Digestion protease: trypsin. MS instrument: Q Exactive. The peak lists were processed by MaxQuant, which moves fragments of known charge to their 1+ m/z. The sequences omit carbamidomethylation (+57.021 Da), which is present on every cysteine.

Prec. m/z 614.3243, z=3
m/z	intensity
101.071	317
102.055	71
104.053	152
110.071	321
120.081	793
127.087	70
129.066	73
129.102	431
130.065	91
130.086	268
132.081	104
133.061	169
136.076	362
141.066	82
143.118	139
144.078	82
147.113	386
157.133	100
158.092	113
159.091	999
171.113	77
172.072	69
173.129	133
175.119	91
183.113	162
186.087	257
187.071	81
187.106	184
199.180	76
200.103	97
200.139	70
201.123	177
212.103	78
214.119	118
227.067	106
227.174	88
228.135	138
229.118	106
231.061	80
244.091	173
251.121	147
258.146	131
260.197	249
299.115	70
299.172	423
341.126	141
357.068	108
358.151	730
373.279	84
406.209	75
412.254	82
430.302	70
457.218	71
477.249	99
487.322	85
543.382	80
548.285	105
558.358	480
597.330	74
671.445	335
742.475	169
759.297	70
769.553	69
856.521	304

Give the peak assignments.
y1 +K 147.113 | y2 +L 260.197 | y3 +I 373.279 | y4 +N 487.322 | y5 +A 558.358 | y6 +I 671.445 | y7 +A 742.475 | y8 +N 856.521 | b2 +NG 172.072 | b3 +W 358.151 | b4 +V 457.218 | y1-18 129.102 | y1-17 130.086 | b3-17 341.126 | a2 144.078 | internal AQV 299.172 | internal IANI 412.254 | imm. Q 101.071 | imm. W 159.091

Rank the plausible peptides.
1. NGWVDDAQVNAIANILK: almost certain

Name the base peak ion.
That peak, m/z 159.091, is imm. W: the immonium ion of tryptophan.

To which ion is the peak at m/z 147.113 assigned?
m/z 147.113, ion y1, the last residue (K), charge 1+.

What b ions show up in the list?
b2, b3 and b4.